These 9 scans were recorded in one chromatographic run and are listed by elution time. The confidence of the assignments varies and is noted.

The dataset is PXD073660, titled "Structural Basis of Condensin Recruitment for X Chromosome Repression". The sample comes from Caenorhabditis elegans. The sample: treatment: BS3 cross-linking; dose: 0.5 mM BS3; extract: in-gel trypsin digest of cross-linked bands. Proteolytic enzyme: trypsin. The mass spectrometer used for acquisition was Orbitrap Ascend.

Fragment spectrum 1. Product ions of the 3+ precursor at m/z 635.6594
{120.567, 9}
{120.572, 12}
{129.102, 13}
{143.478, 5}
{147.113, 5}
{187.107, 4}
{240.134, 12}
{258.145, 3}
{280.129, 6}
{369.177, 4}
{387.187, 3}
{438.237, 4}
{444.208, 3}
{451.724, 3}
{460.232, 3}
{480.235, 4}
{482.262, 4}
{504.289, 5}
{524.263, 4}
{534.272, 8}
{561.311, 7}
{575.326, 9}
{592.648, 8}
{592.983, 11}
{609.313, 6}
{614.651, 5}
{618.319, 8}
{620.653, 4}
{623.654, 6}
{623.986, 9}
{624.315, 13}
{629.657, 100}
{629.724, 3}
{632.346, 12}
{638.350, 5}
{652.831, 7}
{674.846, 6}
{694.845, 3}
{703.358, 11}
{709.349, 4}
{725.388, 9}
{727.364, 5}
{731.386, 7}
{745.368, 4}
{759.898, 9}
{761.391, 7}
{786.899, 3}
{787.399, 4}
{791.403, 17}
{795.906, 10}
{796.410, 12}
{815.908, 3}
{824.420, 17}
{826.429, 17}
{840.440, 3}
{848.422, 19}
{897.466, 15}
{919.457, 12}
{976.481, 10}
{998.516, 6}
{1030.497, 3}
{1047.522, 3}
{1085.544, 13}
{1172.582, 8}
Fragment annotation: none
First choice: unassigned

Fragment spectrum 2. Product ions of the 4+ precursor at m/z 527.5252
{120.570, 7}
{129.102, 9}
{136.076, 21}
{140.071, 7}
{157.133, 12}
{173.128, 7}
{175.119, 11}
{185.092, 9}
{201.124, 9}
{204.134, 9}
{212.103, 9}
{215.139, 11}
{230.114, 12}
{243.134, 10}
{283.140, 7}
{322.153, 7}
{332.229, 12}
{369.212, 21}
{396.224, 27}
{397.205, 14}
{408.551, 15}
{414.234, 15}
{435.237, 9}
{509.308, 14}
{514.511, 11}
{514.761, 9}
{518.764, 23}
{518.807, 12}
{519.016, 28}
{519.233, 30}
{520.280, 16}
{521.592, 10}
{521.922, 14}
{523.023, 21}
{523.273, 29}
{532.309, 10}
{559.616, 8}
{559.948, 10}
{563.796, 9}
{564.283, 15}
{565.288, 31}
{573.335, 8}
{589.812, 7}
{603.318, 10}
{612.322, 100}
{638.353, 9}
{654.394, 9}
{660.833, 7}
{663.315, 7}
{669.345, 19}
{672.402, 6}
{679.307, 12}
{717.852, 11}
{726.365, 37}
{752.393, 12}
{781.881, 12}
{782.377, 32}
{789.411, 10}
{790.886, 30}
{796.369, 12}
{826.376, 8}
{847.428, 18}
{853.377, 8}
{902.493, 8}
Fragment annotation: 129.102 = y1-H2O, 185.092 = int(PS), 212.103 = b2-H2O, 215.139 = int(IE-CO), 230.114 = b2, 243.134 = int(IE), 283.140 = b3-H2O, 322.153 = int(PSH), 332.229 = y2, 396.224 = b4-H2O, 397.205 = b4-NH3, 408.551 = y10 3+, 414.234 = b4, 435.237 = int(PSHL), 509.308 = b5-H2O, 520.280 = y8 2+, 523.023 = prec-H2O 4+, 523.273 = prec-NH3 4+, 532.309 = y4, 563.796 = y9 2+, 565.288 = y14 3+, 603.318 = y10-H2O 2+, 612.322 = y10 2+, 638.353 = b6-H2O, 660.833 = y11-NH3 2+, 669.345 = y11 2+, 717.852 = y12-NH3 2+, 726.365 = y12 2+, 752.393 = b7-H2O, 781.881 = y13-H2O 2+, 782.377 = y13-NH3 2+, 789.411 = y6, 790.886 = y13 2+, 847.428 = y14 2+, 902.493 = y7
First choice: QTAIIENNPSHLEQAEK(+57.02)K
How sure: tentative
Other possibilities: QTAIIENNPSHLEQAEKK(+57.02) (doubtful)

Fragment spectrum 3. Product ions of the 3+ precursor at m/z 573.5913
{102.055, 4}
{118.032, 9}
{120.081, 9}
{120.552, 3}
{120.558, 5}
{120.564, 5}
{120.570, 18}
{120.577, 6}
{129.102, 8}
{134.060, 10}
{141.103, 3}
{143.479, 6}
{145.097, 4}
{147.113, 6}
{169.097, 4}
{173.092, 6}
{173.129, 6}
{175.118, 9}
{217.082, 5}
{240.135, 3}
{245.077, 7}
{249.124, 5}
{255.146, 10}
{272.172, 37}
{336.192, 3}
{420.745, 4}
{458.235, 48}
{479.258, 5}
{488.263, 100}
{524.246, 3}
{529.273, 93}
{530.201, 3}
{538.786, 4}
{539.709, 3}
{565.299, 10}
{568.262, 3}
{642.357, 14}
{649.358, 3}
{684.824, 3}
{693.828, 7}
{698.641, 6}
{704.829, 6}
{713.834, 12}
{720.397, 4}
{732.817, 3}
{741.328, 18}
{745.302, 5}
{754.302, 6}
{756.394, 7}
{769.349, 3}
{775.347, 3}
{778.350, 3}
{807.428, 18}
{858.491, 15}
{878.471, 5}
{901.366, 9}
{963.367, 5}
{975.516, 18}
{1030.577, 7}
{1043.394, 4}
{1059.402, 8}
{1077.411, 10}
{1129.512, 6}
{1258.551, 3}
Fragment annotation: 102.055 = imm. E, 175.118 = y1, 255.146 = y2-NH3, 272.172 = y2, 458.235 = y4, 529.273 = y5, 530.201 = b8-H2O 2+, 642.357 = y6, 684.824 = y12-H2O 2+, 693.828 = y12 2+, 756.394 = y7, 963.367 = b7, 1059.402 = b8-H2O, 1077.411 = b8, 1129.512 = y10, 1258.551 = y11
First choice: NW(+31.99)KEDEENIAGEPR
How sure: fairly confident
PTMs: dioxidation on W2 | Calculated monoisotopic mass: 1717.7544 Da | Order not fixed by the main ion series: N1-W2, D5-E7, G11-E12

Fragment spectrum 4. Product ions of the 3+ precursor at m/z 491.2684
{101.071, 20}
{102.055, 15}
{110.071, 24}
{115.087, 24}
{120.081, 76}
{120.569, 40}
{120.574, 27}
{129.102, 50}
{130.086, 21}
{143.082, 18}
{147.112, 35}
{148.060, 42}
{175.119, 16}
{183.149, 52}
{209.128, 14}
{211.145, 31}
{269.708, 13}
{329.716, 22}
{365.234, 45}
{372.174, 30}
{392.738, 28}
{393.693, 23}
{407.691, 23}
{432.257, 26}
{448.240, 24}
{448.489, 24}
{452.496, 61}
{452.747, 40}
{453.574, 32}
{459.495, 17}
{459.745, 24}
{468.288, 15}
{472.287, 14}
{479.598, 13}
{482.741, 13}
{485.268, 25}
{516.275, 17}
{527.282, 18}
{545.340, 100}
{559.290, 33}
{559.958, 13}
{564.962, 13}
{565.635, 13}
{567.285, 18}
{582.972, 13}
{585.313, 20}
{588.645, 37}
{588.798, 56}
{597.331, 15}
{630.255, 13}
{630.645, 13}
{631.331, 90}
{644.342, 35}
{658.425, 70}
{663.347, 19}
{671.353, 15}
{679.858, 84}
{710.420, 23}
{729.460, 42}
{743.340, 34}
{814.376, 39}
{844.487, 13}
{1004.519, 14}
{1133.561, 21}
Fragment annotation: 102.055 = imm. E, 129.102 = y1-H2O, 130.086 = y1-NH3, 147.112 = y1, 183.149 = a2, 211.145 = b2, 329.716 = y5 2+, 365.234 = y6 2+, 372.174 = b6 2+, 407.691 = b7 2+, 432.257 = y3, 485.268 = prec-H2O 3+, 545.340 = y4, 567.285 = y9 2+, 631.331 = y10 2+, 658.425 = y5, 663.347 = b11 2+, 729.460 = y6, 743.340 = b6, 814.376 = b7, 844.487 = y7, 1004.519 = y8, 1133.561 = y9
First choice: (+26.02)-IAKEC(+57.02)DALIREK
How sure: doubtful

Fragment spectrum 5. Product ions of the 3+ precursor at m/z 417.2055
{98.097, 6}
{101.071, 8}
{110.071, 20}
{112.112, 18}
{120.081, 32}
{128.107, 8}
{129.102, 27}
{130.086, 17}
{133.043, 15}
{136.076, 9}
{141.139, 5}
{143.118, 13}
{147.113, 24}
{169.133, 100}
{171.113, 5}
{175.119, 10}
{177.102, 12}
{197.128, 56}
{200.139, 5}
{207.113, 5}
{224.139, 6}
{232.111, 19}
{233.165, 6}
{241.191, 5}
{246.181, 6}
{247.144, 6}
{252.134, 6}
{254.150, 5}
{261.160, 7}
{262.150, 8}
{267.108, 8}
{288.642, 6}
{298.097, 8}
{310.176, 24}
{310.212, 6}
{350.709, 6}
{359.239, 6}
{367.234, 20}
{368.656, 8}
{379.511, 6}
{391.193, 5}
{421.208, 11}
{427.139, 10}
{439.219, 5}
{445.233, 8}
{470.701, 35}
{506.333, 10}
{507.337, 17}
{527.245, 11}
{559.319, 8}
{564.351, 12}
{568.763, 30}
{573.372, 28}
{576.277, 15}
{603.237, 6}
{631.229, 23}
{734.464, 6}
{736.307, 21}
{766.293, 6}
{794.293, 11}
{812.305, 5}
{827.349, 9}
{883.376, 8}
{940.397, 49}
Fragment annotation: 110.071 = imm. H, 112.112 = a1, 120.081 = imm. F, 129.102 = y1-H2O, 130.086 = y1-NH3, 133.043 = imm. C(cam), 136.076 = imm. Y, 143.118 = int(GI-CO), 147.113 = y1, 169.133 = a2, 171.113 = int(GI), 197.128 = b2, 267.108 = int(HE), 288.642 = y4 2+, 298.097 = int(C(+57.02)H), 310.176 = y2, 310.212 = b3, 367.234 = b4, 368.656 = y5 2+, 421.208 = y3-H2O, 427.139 = int(C(+57.02)HE), 439.219 = y3, 470.701 = y7 2+, 527.245 = y8 2+, 576.277 = y4, 736.307 = y5, 883.376 = y6, 940.397 = y7
First choice: (+26.02)-IGIGFC(+57.02)HEYK
How sure: leaning

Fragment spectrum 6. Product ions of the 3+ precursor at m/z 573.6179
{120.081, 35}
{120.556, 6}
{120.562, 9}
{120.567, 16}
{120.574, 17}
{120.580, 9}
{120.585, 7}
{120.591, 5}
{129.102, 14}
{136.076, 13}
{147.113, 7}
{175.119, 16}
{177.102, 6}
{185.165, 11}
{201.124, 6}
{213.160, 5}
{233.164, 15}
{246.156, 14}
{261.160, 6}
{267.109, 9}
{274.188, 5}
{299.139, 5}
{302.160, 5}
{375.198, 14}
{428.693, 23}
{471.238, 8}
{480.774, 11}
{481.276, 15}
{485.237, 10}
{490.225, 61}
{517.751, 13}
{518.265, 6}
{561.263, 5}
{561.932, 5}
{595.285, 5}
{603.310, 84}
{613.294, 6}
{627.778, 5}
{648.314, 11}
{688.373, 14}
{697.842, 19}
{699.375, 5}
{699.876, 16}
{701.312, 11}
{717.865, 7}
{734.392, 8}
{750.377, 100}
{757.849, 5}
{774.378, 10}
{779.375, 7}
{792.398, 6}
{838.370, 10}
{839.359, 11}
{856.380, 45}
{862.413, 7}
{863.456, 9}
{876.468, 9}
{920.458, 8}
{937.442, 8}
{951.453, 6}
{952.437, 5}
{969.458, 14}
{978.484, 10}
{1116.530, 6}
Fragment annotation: 120.081 = imm. F, 175.119 = y1, 233.164 = int(LF-CO), 246.156 = y2, 261.160 = int(LF), 267.109 = b2-H2O, 302.160 = y5 2+, 375.198 = y3, 428.693 = b7 2+, 485.237 = b8 2+, 490.225 = y4, 595.285 = b5-H2O, 603.310 = y5, 613.294 = b5, 717.865 = y12 2+, 750.377 = y6, 838.370 = b7-H2O, 839.359 = b7-NH3, 856.380 = b7, 863.456 = y7, 951.453 = b8-H2O, 952.437 = b8-NH3, 969.458 = b8, 978.484 = y8, 1116.530 = b9
First choice: (+42.01)-NQKAEQDLFIDEAR
How sure: leaning

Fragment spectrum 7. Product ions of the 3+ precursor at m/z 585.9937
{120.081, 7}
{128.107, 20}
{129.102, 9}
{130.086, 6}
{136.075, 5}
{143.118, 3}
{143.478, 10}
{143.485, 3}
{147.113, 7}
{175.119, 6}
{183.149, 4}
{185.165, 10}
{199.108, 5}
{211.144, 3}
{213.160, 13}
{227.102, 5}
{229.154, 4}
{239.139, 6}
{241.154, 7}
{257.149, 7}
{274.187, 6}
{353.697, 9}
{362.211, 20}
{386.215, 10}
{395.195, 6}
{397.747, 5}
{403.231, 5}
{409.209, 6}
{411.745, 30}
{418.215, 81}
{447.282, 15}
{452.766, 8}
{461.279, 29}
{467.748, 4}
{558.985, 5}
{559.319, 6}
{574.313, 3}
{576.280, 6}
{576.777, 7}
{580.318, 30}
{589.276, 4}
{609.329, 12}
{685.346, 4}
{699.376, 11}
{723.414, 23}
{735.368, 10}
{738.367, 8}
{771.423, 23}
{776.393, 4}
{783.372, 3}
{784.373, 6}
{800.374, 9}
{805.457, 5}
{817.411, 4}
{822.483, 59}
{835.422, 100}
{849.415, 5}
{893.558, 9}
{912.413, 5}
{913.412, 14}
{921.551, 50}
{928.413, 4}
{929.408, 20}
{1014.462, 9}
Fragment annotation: 129.102 = y1-H2O, 130.086 = y1-NH3, 143.118 = a1, 147.113 = y1, 199.108 = int(PE-CO), 227.102 = int(PE), 353.697 = b6-NH3 2+, 362.211 = b6 2+, 386.215 = y7-CH4SO 2+, 395.195 = y3, 403.231 = b7-NH3 2+, 409.209 = y7-H2O 2+, 411.745 = b7 2+, 418.215 = y7 2+, 452.766 = b8-NH3 2+, 461.279 = b8 2+, 467.748 = y8 2+, 580.318 = prec-NH3 3+, 609.329 = y5, 723.414 = b6, 738.367 = y6, 771.423 = y7-CH4SO, 805.457 = b7-NH3, 817.411 = y7-H2O, 822.483 = b7, 835.422 = y7, 893.558 = a8, 921.551 = b8
First choice: (+42.01)-KIRPADVVPETIM(+15.99)TK
How sure: tentative
Other possibilities: K(+42.01)IRPADVVPETIM(+15.99)TK (doubtful)

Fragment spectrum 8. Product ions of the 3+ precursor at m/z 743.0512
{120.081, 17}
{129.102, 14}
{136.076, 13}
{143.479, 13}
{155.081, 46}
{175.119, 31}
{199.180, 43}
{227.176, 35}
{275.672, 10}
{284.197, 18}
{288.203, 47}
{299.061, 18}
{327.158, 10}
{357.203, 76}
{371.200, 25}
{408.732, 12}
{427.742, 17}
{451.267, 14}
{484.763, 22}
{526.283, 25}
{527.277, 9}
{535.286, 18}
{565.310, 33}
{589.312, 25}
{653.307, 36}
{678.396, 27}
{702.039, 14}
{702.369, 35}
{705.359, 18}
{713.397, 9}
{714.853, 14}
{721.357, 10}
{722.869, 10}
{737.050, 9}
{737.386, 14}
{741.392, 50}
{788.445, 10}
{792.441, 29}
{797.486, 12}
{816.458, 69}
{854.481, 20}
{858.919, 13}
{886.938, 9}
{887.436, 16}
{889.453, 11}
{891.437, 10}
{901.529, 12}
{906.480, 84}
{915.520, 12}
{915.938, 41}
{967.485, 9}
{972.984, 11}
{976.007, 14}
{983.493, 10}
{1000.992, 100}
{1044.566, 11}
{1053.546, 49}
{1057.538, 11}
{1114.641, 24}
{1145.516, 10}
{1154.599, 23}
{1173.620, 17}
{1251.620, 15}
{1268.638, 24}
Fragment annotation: 175.119 = y1, 199.180 = a2, 227.176 = b2, 284.197 = b3, 288.203 = y2, 408.732 = y7 2+, 705.359 = y18 3+, 737.050 = prec-H2O 3+, 737.386 = prec-H2O 3+ 13C, 816.458 = y7, 858.919 = y14 2+, 915.520 = y8, 915.938 = y15 2+, 1000.992 = y17 2+, 1044.566 = y9, 1057.538 = y18 2+, 1173.620 = y10
First choice: ILGLNEDE(+57.02)IEEVPSKTDLR
How sure: doubtful
Other possibilities: ILGLNED(+57.02)EIEEVPSKTDLR (doubtful); ILGLNE(+57.02)DEIEEVPSKTDLR (doubtful)

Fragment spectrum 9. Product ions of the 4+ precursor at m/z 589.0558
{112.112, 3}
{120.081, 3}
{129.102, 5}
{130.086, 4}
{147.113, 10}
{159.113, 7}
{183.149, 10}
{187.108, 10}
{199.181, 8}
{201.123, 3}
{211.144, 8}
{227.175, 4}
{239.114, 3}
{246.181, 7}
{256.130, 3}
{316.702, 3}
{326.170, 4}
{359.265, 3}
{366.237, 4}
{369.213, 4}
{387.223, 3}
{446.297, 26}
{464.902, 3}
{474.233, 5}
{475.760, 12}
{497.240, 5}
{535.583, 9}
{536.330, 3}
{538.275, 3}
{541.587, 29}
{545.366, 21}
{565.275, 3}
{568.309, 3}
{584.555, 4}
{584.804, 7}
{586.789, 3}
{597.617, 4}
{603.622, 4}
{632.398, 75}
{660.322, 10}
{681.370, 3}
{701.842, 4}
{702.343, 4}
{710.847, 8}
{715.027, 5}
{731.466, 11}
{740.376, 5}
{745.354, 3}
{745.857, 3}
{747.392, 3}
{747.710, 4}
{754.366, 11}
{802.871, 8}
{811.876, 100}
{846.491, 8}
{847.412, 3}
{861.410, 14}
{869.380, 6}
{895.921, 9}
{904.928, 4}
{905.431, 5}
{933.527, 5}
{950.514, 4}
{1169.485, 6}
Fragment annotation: 112.112 = a1, 120.081 = imm. F, 129.102 = y1-H2O, 130.086 = y1-NH3, 147.113 = y1, 159.113 = int(VS-CO), 183.149 = a2, 187.108 = int(VS), 201.123 = int(SL), 211.144 = b2, 246.181 = y2, 316.702 = y6 2+, 326.170 = b3, 359.265 = y3, 366.237 = y7 2+, 387.223 = int(SVSL), 446.297 = y4, 474.233 = b12 3+, 541.587 = b14 3+, 545.366 = y5, 568.309 = b5, 584.555 = prec-H2O 4+, 584.804 = prec-NH3 4+, 586.789 = b10 2+, 603.622 = b16 3+, 632.398 = y6, 660.322 = b11 2+, 701.842 = b12-H2O 2+, 702.343 = b12-H2O 2+ 13C, 710.847 = b12 2+, 715.027 = y19 3+, 731.466 = y7, 745.354 = b13-H2O 2+, 745.857 = b13-NH3 2+, 754.366 = b7, 802.871 = b14-H2O 2+, 811.876 = b14 2+, 846.491 = y8, 861.410 = b15 2+, 895.921 = b16-H2O 2+, 904.928 = b16 2+, 905.431 = b16 2+ 13C, 933.527 = y9
First choice: (+26.02)-IADKNADDRFFTSDVSVSLVK
How sure: fairly confident
PTMs: an acetaldehyde adduct on the N-terminus | Calculated monoisotopic mass: 2352.1961 Da | Order not fixed by the main ion series: I1-A2, K4-N5, A6-D7, D8-F10